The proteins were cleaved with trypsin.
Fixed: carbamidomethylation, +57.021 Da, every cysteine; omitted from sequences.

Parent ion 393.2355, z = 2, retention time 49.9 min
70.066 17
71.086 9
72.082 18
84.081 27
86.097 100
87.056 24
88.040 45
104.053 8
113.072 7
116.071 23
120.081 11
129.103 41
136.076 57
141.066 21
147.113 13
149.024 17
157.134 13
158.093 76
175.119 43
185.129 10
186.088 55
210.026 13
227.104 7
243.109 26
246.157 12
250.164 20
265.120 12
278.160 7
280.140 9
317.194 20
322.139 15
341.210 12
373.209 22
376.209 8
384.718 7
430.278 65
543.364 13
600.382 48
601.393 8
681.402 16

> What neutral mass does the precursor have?
The value is 784.456 Da, the product of (m/z − 1.00728) and 2.

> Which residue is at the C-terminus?
That is arginine (R).

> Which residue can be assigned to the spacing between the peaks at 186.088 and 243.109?
Gap: 57.021 | Match: glycine (G) | Residue mass: 57.021

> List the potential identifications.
{"NAGILAAR": "99%"}

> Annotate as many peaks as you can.
175.119	y1
246.157	y2
317.194	y3
430.278	y4
543.364	y5
600.382	y6
186.088	b2
243.109	b3
87.056	a1
158.093	a2
384.718	prec-NH3 2+
157.134	LA-CO internal
185.129	LA internal
86.097	imm. L/I

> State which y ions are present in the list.
y1, y2, y3, y4, y5 and y6.